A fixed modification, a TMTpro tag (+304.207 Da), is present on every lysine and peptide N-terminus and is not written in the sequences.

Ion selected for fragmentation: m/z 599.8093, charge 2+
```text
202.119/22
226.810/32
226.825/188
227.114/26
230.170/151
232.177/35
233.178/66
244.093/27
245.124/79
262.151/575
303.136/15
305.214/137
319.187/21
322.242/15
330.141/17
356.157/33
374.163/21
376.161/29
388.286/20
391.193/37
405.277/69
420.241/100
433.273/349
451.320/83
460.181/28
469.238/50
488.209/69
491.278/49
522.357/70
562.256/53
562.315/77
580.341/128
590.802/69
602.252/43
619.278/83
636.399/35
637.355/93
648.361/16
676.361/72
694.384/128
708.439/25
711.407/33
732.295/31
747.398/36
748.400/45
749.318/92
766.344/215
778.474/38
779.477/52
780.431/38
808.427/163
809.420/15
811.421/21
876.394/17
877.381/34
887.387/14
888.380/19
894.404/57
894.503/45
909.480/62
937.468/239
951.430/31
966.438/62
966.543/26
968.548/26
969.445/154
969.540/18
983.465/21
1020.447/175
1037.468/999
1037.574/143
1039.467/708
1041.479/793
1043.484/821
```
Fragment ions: y2 +SR = 262.151 | y3 +E = 391.193 | y5 +GN = 562.256 | y6 +G = 619.278 | y7 +F = 766.344 | b1 +Q = 433.273 | b2 +F = 580.341 | b3 +G = 637.355 | b4 +G = 694.384 | b5 +N = 808.427 | b6 +E = 937.468 | y2-NH3 = 245.124 | y3-NH3 = 374.163 | y4-NH3 = 488.209 | y6-NH3 = 602.252 | y7-NH3 = 749.318 | a1 = 405.277 | a5 = 780.431 | a6 = 909.480 | precursor-H2O++ = 590.802 | internal-FGGN = 376.161 | intact tag = 305.214
Shortlist:
1) QFGGNESR (prob. 99%)
Formula: C44[13C]7H80N14[15N]2O17
Calculated monoisotopic mass: 1197.6063 Da
Mass error: -1.9 ppm
Explained intensity: 33%
Cleavages seen: 6 of 7
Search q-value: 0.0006
Organism: Bdellovibrio bacteriovorus
Probably co-isolated: ADAGGAK/2 at m/z 599.36, with y1 = 451.320 | b2 = 491.278 | y2 = 522.357 | b3 = 562.315 | y4 = 636.399 | b5 = 676.361 | b6 = 747.398

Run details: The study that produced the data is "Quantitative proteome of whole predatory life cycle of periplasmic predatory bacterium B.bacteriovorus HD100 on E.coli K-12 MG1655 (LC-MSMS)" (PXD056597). Organism: Bdellovibrio bacteriovorus HD100. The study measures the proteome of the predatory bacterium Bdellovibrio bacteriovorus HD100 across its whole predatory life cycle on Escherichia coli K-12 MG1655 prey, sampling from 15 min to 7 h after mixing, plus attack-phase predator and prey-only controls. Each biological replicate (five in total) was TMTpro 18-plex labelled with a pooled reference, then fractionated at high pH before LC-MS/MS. The sample: strain: HD100 and K-12 MG1655; material: cell pellet; genotype: wild type; medium: Ca/HEPES buffer. Digestion protease: trypsin. Instrument used: Orbitrap Fusion Lumos.